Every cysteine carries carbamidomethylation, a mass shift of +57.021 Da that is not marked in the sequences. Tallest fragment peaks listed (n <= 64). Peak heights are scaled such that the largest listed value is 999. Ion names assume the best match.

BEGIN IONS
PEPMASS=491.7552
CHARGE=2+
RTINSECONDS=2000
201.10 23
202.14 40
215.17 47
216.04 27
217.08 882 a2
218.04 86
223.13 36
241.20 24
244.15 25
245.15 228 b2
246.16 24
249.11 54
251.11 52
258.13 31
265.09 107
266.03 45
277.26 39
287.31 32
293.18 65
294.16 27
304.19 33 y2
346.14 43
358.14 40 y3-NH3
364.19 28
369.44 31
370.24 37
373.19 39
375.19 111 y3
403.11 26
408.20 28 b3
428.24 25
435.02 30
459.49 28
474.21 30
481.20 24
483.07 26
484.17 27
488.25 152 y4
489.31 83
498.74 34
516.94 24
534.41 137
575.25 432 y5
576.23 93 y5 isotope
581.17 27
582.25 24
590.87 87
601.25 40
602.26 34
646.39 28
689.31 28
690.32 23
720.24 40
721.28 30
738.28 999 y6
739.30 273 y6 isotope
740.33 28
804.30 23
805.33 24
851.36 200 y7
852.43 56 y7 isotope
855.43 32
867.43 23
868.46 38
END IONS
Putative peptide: MLYSLAER (confidence 99%)
PTMs: none; Elemental formula: C43H71N11O13S; Precursor mass error: +0.5 ppm; Explained intensity: 64%; Backbone bonds with an ion: 6 of 7; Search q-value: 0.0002; Source protein: Gamma-aminobutyric acid permease (gabP, P46349); Protein positions: 308-315; Organism: Bacillus subtilis; Neutral mass: 981.496 Da; Order taken from the database: E7-R8

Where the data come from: Species sampled: Bacillus subtilis subsp. subtilis NCIB 3610 = ATCC 6051 = DSM 10. Cell pellets lysed in 6 M guanidine HCl with heating, methanol precipitation, reduction/alkylation (TCEP/CAA) in urea, overnight trypsin digestion, Strata-X desalting; peptides analysed by nanoLC-MS/MS on Orbitrap instruments. Proteins were cut into peptides with trypsin. The method of fragmentation was HCD. Fragment tolerance: 0.5 m/z.